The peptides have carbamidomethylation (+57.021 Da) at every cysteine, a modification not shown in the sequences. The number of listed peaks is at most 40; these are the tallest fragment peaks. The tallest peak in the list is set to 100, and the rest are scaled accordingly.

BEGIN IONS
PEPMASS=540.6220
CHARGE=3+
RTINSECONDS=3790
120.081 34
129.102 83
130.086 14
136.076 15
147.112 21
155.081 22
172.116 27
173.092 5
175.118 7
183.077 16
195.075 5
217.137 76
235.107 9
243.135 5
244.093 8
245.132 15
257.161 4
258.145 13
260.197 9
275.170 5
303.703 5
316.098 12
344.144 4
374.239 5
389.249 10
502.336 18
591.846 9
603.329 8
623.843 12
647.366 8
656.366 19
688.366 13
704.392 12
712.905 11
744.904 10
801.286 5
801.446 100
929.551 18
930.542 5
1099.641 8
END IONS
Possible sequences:
1. MLEM(+15.99)GLKPSDILTR	firm
Theoretical neutral mass: 1618.8423 Da
Mass error: +1.2 ppm
Bonds covered: 10 of 13
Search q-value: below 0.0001
Precursor neutral mass: 1618.844 Da
Stretches of unproven order: G5-L6, S9-D10, L12-T13
Fragment matches: 175.118 y1 | 217.137 a2 | 243.135 LE internal | 245.132 b2 | 389.249 y3 | 502.336 y4 | 591.846 y11-CH4SO++ | 623.843 y11++ | 656.366 y12-CH4SO++ | 688.366 y12++ | 704.392 y6 | 712.905 y13-CH4SO++ | 744.904 y13++ | 801.446 y7 | 929.551 y8 | 1099.641 y10

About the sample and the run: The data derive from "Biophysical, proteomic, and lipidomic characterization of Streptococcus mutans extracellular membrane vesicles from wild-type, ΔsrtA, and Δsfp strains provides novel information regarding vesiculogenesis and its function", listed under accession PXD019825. The sample was taken from Streptococcus mutans serotype C. Proteolysis: trypsin. Data acquired on Q Exactive HF.